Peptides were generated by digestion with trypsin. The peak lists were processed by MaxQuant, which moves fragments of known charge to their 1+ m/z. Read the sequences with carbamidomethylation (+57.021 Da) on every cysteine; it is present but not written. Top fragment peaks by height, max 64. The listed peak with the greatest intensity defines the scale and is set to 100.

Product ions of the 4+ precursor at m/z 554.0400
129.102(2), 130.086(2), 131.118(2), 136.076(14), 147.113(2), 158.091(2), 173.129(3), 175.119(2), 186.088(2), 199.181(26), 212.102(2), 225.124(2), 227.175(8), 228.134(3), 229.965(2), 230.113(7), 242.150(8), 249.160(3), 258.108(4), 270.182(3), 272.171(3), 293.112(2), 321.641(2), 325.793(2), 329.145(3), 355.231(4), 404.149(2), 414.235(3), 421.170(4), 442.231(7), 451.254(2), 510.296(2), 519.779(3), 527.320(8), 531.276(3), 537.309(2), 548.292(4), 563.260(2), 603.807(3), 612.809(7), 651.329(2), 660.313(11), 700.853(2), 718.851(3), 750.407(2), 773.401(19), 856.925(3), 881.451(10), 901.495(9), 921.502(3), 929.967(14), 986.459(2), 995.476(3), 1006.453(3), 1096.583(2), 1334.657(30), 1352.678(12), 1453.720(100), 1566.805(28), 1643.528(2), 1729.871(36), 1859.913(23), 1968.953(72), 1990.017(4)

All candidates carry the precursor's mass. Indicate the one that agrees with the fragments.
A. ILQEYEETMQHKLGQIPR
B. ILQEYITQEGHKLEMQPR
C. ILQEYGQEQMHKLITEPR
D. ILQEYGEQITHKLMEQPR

B fits best.

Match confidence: 99%
Ion assignments:
1453.720 y12
1968.953 y16-H2O
1729.871 y14
1334.657 y11-H2O
1566.805 y13
199.181 a2
773.401 y6
929.967 y15^2
136.076 Imm-Y
1352.678 y11
660.313 y5
901.495 y7
227.175 b2
242.150 int(LQ)
612.809 y10^2
230.113 int(TQ)
355.231 b3
258.108 int(QE)
421.170 int(QEY)
548.292 y9^2
531.276 y4
519.779 y8^2
603.807 y10-H2O^2
272.171 y2
718.851 y12-NH3^2
856.925 y14-NH3^2
451.254 y7^2
293.112 int(EY)
158.091 y1-NH3
212.102 int(TQ-H2O)
175.119 y1